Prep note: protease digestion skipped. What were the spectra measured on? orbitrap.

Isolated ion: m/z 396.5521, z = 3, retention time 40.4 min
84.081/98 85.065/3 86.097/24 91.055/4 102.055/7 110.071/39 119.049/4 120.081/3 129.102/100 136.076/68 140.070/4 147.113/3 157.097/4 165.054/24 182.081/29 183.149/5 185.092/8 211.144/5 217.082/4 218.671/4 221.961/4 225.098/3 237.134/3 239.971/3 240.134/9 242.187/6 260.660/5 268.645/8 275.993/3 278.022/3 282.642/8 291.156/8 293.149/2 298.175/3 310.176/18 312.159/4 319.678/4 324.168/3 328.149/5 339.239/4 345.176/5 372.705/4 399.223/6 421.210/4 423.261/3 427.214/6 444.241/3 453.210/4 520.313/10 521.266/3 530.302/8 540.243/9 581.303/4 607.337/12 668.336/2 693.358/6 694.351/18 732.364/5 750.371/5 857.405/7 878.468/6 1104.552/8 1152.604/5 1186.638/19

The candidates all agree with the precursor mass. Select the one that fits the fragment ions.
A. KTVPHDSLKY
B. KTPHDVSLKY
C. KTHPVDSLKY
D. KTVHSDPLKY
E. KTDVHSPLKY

Which one? E, KTDVHSPLKY.

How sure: 0.99
Peak annotations: 84.081 [Imm-K-NH3]; 136.076 [Imm-Y]; 110.071 [Imm-H]; 182.081 [y1]; 86.097 [Imm-L/I]; 310.176 [y2]; 520.313 [y4]; 282.642 [b5-NH3^2]; 291.156 [b5^2]; 878.468 [b8]; 427.214 [b4-NH3]; 345.176 [b3]; 260.660 [y4^2]; 328.149 [b3-NH3]; 581.303 [b5]; 339.239 [int(PLK)]; 453.210 [int(TDVH)]; 372.705 [y6^2]; 444.241 [b4]; 423.261 [y3]; 521.266 [y9-H2O^2]; 298.175 [int(SPL)]; 324.168 [int(VHS)]; 293.149 [y2-NH3]; 668.336 [b6]